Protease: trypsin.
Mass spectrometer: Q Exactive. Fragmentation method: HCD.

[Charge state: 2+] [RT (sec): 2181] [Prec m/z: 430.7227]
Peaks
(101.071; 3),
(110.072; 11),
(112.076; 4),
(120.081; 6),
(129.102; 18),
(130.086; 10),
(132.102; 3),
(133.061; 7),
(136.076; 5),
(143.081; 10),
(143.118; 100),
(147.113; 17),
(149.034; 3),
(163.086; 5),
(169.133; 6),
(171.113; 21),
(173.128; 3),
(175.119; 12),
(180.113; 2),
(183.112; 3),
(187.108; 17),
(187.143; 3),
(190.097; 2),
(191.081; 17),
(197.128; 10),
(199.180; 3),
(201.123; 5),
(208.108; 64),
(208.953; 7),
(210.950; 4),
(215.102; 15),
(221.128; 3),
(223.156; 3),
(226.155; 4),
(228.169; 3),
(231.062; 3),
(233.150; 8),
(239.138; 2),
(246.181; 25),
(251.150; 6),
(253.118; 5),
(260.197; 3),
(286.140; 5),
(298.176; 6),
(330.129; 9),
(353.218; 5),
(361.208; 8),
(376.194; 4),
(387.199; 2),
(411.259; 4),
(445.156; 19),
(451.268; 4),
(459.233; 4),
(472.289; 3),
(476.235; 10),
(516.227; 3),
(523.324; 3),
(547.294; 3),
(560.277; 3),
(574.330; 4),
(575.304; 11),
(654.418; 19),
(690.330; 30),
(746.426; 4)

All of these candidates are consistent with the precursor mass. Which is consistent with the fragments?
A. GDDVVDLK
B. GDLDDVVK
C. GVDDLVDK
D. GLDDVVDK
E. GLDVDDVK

Which one? E, GLDVDDVK. For the b and y ions, the match counts are 2 for A, 4 for B, 2 for C, 6 for D and 8 for E.

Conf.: 99%
Annotated peaks: 129.10: y1-H2O; 130.09: y1-NH3; 143.12: a2; 147.11: y1; 171.11: b2; 228.17: y2-H2O; 246.18: y2; 286.14: b3; 330.13: DVD internal; 361.21: y3; 445.16: DVDD internal; 476.24: y4; 575.30: y5; 690.33: y6